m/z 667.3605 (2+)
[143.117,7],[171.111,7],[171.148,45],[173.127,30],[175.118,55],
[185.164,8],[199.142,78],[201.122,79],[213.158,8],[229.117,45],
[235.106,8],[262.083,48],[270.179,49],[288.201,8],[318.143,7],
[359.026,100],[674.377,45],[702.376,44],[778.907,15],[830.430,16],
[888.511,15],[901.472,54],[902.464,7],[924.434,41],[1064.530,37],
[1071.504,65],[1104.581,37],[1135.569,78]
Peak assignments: 201.122 (int LD-CO) | 199.142 (b2) | 1135.569 (y10) | 175.118 (y1) | 901.472 (y8) | 270.179 (b3) | 229.117 (int LD) | 171.148 (a2) | 702.376 (y6) | 1064.530 (y9) | 830.430 (y7) | 288.201 (y2) | 235.106 (int AY) | 143.117 (int VA-CO) | 171.111 (int VA)
Likeliest peptide: VVAYAQGLDEIR (99%)
Mods: none; Elemental formula: C59H96N16O19; Error: +2.0 ppm; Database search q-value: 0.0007; Neutral mass: 1332.706 Da

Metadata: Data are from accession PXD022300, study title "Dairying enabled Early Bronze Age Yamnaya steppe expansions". Ancient dental calculus from individuals of the western Eurasian steppe, from the Eneolithic to the Late Bronze Age, was analysed by shotgun palaeoproteomics. The aim was to detect dietary milk proteins and their animal source, and to test whether dairying began at the start of the Early Bronze Age. Each run is one individual's calculus extract. Sample details: organism: Homo sapiens; material: dental calculus (ancient). The peptides result from digestion with trypsin. Acquisition instrument: Q Exactive HF.